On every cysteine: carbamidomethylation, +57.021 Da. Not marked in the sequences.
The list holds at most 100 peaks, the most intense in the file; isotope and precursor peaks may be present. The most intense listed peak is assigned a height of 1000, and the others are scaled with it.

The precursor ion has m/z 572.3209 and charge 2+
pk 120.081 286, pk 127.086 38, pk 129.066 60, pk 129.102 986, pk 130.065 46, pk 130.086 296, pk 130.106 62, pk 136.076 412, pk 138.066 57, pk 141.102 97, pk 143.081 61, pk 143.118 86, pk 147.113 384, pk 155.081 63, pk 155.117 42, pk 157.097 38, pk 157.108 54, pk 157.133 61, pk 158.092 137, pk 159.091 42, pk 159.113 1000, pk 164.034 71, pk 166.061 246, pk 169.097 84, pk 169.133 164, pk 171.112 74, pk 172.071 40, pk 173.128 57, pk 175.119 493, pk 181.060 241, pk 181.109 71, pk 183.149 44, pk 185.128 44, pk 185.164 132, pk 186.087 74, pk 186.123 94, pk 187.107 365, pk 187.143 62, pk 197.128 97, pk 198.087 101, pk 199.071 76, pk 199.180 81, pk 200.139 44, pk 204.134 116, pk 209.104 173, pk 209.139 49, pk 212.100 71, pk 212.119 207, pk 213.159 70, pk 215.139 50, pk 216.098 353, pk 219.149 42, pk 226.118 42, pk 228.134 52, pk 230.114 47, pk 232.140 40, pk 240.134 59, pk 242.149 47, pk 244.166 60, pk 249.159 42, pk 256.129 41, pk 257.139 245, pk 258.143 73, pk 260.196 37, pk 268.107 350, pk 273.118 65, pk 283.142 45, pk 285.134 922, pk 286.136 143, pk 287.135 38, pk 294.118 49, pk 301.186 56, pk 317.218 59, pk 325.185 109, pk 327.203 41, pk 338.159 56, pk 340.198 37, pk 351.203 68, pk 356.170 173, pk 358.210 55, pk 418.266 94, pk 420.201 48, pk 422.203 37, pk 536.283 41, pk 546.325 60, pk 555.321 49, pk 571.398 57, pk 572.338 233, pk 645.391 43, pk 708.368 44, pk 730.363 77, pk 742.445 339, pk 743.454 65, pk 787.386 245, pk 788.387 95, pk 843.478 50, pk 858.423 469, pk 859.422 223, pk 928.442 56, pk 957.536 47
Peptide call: SVSQPVQTGLK (99%)
Mods: none
Formula: C49H86N14O17
Precursor mass error: -2.0 ppm
Share of listed intensity explained: 31%
Bond coverage: 8 of 10
Precursor neutral mass: 1142.627 Da
Ions assigned: [(147.113, "y1+"), (260.196, "y2+"), (317.218, "y3+"), (418.266, "y4+"), (546.325, "y5+"), (645.391, "y6+"), (742.445, "y7+"), (957.536, "y9+"), (187.107, "b2+"), (129.102, "y1-H2O+"), (130.086, "y1-NH3+"), (169.097, "b2-H2O+"), (256.129, "b3-H2O+"), (708.368, "b7-H2O+"), (159.113, "a2+"), (287.135, "internal QTG"), (325.185, "internal QPV"), (130.106, "y1-H2O+ M+1"), (743.454, "y7+ M+1")]

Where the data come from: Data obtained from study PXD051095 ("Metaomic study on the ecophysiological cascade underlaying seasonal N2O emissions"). Long-term metaproteomics, resolved with metagenomes, was combined with ex situ kinetic tests to study the ecophysiology of a nitrous oxide (N2O)-emitting wastewater treatment plant community across seasons. The aim was to find the environmental and operational triggers of nitrification imbalance that lead to N2O emissions. Runs are activated sludge biomass samples collected over time. Recorded for this sample: organism: wastewater treatment plant microbial community; extract: total protein, tryptic peptides. enzyme=trypsin. Fragmentation: HCD; instrument: Q Exactive Plus.